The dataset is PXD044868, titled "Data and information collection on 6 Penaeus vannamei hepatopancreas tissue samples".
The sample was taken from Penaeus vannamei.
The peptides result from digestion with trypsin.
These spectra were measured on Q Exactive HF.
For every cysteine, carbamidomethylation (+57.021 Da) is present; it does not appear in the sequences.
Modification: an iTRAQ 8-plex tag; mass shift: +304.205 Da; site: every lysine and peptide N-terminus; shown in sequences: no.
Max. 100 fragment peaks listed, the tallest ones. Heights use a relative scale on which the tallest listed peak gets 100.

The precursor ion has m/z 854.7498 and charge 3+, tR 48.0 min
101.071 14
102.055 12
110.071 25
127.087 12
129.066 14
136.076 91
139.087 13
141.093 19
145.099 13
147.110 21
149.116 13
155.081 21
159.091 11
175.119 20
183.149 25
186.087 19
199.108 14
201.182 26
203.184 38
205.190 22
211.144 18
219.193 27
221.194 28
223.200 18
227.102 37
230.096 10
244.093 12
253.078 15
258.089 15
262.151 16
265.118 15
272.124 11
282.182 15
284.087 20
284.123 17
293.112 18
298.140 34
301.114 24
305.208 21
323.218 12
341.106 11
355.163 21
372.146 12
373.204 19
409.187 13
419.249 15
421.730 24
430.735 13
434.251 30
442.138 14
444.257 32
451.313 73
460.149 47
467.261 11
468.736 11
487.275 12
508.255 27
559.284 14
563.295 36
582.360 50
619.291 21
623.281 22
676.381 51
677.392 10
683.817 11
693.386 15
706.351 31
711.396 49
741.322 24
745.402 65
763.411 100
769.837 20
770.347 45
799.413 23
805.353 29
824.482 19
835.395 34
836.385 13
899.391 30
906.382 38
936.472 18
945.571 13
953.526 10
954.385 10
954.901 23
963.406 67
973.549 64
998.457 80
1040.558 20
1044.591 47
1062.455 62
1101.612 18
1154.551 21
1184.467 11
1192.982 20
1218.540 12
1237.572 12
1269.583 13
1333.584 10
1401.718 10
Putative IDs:
1) EELSPLAGQDGVYEFDVM(+15.99)SR - 0.99
Modifications: oxidation on M18
Molecular formula: C104[13C]7H172N27[15N]O39S
Precursor mass error: +0.5 ppm
Intensity explained: 43%
Bonds covered: 18 of 19
From protein: Dolichyl-diphosphooligosaccharide--protein glycosyltransferase subunit 2 (C7M84_014726, A0A3R7QH39)
Residues: 348-367
Taxon: Penaeus vannamei
Precursor neutral mass: 2561.228 Da
Matched peaks: {"763.411": "b4+", "136.076": "immonium Y", "998.457": "y8-CH4SO+", "745.402": "b4-H2O+", "973.549": "b6+", "1062.455": "y8+", "676.381": "b3+", "1044.591": "b7+", "770.347": "y6+", "563.295": "b2+", "835.395": "y7-CH4SO+", "444.257": "y4-CH4SO+", "706.351": "y6-CH4SO+", "899.391": "y7+", "434.251": "b1+", "508.255": "y4+", "301.114": "internal-GQD", "623.281": "y5+", "1154.551": "y10-CH4SO+", "175.119": "y1+", "1101.612": "b8+", "262.151": "y2+", "282.182": "internal-PLA", "559.284": "y5-CH4SO+", "101.071": "immonium Q", "409.187": "y3+", "102.055": "immonium E", "1218.540": "y10+", "467.261": "internal-PLAGQ", "272.124": "internal-DGV", "1401.718": "b11+", "1333.584": "y11+"}
Looks chimeric with: NWGHHWNENGASDNPCSDIYAGPEAFSEIEMK/5 at m/z 854.99, with y2+ 582.360, y3+ 711.396, b4+ 799.413, y4+ 824.482, b5+ 936.472, y5+ 953.526, y6+ 1040.558